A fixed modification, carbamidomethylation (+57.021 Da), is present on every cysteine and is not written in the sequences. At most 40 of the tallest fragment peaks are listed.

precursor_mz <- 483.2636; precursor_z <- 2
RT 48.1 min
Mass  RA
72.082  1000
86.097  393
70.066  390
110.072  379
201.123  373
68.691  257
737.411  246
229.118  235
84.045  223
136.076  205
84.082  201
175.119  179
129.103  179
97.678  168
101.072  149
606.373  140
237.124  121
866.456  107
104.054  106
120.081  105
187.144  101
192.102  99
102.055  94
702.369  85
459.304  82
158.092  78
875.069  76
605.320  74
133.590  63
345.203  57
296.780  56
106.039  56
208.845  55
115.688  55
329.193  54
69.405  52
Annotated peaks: 175.119 is y1 +R; 459.304 is y4 +VGK; 606.373 is y5 +F; 737.411 is y6 +M; 866.456 is y7 +E; 229.118 is b2 +VE; 158.092 is y1-17; 201.123 is a2; 72.082 is immonium V; 84.045 is immonium E-18; 84.082 is immonium K-17; 102.055 is immonium E; 104.054 is immonium M; 120.081 is immonium F
Best match: VEMFVGKR
ID confidence: 98%
PTMs: none
Molecular formula: C43H72N12O11S
Calculated monoisotopic mass: 964.5164 Da
Intensity explained: 50%
Cleavages seen: 5 of 7
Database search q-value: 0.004
Protein match: Treble clef zinc finger domain-containing protein (LtaPh_3431800, A0A640KTN6)
Location: 81-88
Taxon: Leishmania tarentolae
Neutral mass: 964.513 Da
Residues the ladder does not order: V5-K7

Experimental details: The study covers Leishmania tarentolae and Trypanosoma cruzi cruzi. The protease used was trypsin. Mass spectrometer Q Exactive, fragmentation HCD.